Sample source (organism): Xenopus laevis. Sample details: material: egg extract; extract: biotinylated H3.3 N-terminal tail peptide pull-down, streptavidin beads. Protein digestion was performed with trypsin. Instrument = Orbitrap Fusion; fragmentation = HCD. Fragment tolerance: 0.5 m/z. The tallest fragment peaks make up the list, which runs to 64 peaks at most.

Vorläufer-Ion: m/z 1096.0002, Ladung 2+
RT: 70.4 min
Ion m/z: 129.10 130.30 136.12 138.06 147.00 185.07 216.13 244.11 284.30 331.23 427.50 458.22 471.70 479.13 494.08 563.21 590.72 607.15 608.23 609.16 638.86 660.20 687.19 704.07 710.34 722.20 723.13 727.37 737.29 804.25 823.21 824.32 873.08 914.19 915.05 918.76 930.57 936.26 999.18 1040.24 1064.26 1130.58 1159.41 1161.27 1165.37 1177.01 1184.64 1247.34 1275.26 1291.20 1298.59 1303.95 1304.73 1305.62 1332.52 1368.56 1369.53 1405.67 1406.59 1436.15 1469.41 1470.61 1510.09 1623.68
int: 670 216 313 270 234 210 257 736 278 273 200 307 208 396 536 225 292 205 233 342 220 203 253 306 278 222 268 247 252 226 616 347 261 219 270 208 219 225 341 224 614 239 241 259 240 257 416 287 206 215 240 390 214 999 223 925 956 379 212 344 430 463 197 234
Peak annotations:
y1 +K	147.00
y2 +P	244.11
y8	914.19
y12	1368.56
y13 +T	1469.41
b2 +SK	216.13
b4 +YD	494.08
b5 +D	609.16
b6 +I	722.20
b7 +T	823.21
y5-18	607.15
y5-17	608.23
imm. Y	136.12
b7 isotope	824.32
y12 isotope	1369.53
First choice: SKYDDITPEDIMSAAM(+15.99)YPK (85%); else something unlisted (15%)
Molecular formula: C95H147N21O34S2; Calculated mass: 2189.9861 Da; Mass error: -0.1 ppm; Explained intensity: 31%; Protein: Pyruvate carboxylase (LOC108715122, A0A1L8GCZ4); Protein positions: 996-1014; Species: Xenopus laevis; Order not shown by the fragments: S1-K2, Y3-D4, P8-I11, M12-Y17